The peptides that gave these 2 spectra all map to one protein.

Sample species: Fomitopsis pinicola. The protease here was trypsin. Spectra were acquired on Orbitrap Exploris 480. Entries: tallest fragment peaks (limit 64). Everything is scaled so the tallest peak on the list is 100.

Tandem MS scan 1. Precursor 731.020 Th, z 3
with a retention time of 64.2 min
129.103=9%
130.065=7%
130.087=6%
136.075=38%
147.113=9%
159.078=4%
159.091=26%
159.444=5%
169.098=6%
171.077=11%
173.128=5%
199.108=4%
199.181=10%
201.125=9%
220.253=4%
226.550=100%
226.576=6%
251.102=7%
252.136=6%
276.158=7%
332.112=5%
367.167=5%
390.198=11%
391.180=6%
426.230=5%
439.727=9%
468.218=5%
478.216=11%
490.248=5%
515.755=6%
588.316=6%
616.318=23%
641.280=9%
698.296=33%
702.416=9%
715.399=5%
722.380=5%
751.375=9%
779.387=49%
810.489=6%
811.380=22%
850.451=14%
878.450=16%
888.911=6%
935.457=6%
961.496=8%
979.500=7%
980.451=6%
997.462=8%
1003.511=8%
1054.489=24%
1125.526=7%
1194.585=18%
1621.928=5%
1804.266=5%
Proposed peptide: ARGYPAYVTSAGWLGYSDEK
Reliability: 0.99
Fragment annotation: 779.387 b7, 136.075 imm Y, 698.296 y6, 159.091 imm W, 1054.489 y9, 616.318 b6, 811.380 y7, 1194.585 b12, 878.450 b8, 478.216 y4, 390.198 b7++, 641.280 y5, 201.125 VT internal, 147.113 y1, 129.103 y1-H2O, 439.727 b8++, 961.496 b9-H2O, 997.462 y8, 1125.526 y10, 251.102 YS internal, 276.158 y2, 979.500 b9, 980.451 y8-NH3, 391.180 y3, 169.098 PA internal, 130.087 y1-NH3, 490.248 b9++, 173.128 VT-CO internal, 159.078 SA internal

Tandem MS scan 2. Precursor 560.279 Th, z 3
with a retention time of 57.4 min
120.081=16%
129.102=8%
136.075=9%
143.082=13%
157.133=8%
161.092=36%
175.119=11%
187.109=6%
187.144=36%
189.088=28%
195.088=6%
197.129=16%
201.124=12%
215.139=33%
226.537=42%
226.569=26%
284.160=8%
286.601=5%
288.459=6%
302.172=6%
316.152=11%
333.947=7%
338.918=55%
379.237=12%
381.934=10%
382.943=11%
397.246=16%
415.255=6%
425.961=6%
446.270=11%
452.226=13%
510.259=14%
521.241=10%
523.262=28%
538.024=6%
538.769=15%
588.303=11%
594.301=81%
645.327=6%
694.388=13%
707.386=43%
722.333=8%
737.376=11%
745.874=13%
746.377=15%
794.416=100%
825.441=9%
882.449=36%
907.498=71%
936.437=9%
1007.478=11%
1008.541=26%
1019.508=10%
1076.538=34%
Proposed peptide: TSSDLVGHGMTFTIGR
Reliability: 0.99
Fragment annotation: 161.092 a2, 882.449 y8, 1076.538 y10, 189.088 b2, 120.081 imm F, 538.769 y10++, 746.377 y14++ iso1, 510.259 y9++, 694.388 y6, 745.874 y14++, 446.270 y4, 316.152 SDL internal, 175.119 y1, 588.303 y11++, 1019.508 y9

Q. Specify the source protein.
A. L-fuconate dehydratase (FOMPIDRAFT_1056027, S8DII5, Fomitopsis schrenkii).

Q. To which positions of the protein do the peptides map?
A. TSSDLVGHGMTFTIGR (42-57), ARGYPAYVTSAGWLGYSDEK (181-200).

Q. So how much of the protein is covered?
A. 36 of 468 amino acid residues (8%).